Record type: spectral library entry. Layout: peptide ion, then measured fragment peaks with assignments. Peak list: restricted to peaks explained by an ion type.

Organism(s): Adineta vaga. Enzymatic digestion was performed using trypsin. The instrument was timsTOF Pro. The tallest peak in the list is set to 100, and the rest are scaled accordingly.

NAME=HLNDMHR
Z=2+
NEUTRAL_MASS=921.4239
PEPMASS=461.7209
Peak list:
251.149 4.46 <b(2)>
347.186 2.85 <b(3)-H2O>
443.220 27.42 <y(3)>
452.716 2.50 <prec-H2O 2+>
453.202 5.78 <prec-NH3 2+>
480.218 9.89 <b(4)>
558.245 10.03 <y(4)>
611.269 3.43 <b(5)>
655.266 14.32 <y(5)-NH3>
672.288 100.00 <y(5)>
768.345 12.39 <y(6)-NH3>
785.372 96.34 <y(6)>
ID confidence: 99%